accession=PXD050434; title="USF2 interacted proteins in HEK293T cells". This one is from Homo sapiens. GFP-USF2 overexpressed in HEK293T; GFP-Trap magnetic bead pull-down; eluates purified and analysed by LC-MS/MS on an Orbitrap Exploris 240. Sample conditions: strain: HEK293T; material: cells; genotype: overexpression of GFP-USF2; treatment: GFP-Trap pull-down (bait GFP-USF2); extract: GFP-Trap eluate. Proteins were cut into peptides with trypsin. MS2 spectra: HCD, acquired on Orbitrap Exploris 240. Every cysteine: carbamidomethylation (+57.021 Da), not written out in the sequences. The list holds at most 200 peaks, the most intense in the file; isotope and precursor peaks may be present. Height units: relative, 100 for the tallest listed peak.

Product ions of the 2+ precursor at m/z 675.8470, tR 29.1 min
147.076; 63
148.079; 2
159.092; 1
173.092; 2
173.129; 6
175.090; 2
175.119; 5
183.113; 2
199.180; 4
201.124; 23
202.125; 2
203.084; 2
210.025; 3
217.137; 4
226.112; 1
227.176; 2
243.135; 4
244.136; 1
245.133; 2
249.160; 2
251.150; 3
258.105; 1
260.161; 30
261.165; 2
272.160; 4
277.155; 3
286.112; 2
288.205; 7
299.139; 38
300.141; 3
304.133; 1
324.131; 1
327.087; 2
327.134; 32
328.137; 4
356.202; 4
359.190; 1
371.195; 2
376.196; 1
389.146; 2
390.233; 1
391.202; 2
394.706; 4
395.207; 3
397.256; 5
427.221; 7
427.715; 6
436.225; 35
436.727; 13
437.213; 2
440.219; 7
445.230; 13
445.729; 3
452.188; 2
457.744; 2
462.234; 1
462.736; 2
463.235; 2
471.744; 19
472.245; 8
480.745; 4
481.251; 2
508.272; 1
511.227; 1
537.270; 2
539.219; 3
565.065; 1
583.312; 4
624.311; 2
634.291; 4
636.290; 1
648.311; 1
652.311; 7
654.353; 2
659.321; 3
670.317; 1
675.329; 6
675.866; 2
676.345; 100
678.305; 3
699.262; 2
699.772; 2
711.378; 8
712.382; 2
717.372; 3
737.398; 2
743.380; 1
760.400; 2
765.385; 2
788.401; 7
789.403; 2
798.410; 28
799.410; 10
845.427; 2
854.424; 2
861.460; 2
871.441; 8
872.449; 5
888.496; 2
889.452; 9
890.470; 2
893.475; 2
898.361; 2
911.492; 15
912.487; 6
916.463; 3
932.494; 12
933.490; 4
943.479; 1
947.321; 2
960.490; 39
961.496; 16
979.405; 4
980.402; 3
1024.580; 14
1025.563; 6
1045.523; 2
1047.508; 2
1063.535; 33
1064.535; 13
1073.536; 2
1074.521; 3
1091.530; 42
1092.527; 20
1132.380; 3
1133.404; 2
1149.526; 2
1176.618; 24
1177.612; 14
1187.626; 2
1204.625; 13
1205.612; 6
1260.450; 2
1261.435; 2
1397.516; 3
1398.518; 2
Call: QARPTYATAMLQ 0.99
Mods: none
Chemical formula: C58H95N17O18S
Theoretical neutral mass: 1349.6762 Da
Mass error: +2.4 ppm
Bonds covered: 7 of 11
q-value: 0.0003
Protein's organism: Homo sapiens
Observed mass: 1349.679 Da
Specificity: one end was not made by the enzyme
Matched peaks:
147.076 y1
1091.530 b10
960.490 b9
1063.535 a10
260.161 y2
1176.618 a11
1092.527 b10 13C
471.744 b9-H2O++
961.496 b9 13C
1177.612 a11 13C
1204.625 b11
1064.535 a10 13C
445.230 b8++
932.494 a9
889.452 b8
472.245 b9-H2O++ 13C
871.441 b8-H2O
788.401 b7
872.449 b8-H2O 13C
933.490 a9 13C
394.706 b7++
243.135 y2-NH3
480.745 b9++
356.202 b3
217.137 internal ML-CO
445.729 b8++ 13C
717.372 b6
395.207 b7++ 13C
481.251 b9++ 13C
261.165 y2 13C
861.460 a8
391.202 y3
789.403 b7 13C
173.092 internal AT
203.084 internal AM
148.079 y1 13C
175.090 internal AM-CO
245.133 internal ML
359.190 b6++
304.133 internal TAM
462.234 y4
244.136 y2-NH3 13C